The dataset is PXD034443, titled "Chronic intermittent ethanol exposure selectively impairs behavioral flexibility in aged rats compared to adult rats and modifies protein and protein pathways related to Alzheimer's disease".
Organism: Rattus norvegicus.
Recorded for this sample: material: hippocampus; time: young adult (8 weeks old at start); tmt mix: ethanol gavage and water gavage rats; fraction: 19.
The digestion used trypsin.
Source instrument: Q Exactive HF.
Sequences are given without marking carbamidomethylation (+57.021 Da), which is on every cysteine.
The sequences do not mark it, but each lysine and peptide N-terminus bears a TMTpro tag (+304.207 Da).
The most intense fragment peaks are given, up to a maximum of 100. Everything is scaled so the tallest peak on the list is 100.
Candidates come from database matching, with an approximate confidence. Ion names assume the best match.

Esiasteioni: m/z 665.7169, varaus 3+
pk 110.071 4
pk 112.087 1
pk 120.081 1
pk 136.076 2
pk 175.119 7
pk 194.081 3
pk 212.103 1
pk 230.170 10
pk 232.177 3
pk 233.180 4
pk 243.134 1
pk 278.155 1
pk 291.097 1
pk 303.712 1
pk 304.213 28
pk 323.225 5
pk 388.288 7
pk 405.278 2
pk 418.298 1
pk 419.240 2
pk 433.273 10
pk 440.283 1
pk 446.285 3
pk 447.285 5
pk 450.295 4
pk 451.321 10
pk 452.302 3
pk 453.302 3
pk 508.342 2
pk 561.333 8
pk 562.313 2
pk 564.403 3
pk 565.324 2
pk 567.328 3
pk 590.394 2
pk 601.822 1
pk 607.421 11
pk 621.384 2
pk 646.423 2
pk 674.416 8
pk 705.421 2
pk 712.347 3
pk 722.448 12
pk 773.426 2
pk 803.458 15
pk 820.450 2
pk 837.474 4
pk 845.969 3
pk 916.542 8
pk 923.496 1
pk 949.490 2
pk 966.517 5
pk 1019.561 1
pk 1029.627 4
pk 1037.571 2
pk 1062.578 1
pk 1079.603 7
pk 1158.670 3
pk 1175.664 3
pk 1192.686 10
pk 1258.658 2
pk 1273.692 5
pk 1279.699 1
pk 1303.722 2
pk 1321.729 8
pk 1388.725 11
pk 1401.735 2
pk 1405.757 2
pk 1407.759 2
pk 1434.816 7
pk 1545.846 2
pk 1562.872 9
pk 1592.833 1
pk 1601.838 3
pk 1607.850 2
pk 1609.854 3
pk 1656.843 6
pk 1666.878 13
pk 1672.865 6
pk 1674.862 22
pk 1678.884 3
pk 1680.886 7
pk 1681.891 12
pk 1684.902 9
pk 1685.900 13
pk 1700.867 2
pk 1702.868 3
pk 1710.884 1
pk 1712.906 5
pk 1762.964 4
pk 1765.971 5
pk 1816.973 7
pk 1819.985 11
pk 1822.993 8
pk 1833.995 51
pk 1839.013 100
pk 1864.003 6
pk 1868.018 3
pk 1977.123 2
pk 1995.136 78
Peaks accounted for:
1995.136: precursor
304.213: y_2++
803.458: b_4
722.448: y_3
607.421: y_2
1388.725: b_9
1192.686: y_7
433.273: b_1
1562.872: y_10
561.333: b_2
674.416: b_3
1321.729: y_8
916.542: b_5
175.119: y_1
1434.816: y_9
1079.603: y_6
966.517: y_5
1273.692: b_8
837.474: y_4
1029.627: b_6
1158.670: b_7
1175.664: y_7-NH3
820.450: y_4-NH3
419.240: y_4++
405.278: a_1
1545.846: y_10-NH3
949.490: y_5-NH3
773.426: y_10-NH3++
1303.722: y_8-H2O
646.423: a_3
705.421: y_3-NH3
590.394: y_2-NH3
1062.578: y_6-NH3
112.087: immonium R-NH3
Likeliest peptide: QQLELLEDDKR, 99%
Chemical formula: C74[13C]14H149N19[15N]4O28 | Calculated monoisotopic mass: 1994.1293 Da | Intensity explained: 40% | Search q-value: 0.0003 | Observed mass: 1994.129 Da | Order not shown by the fragments: none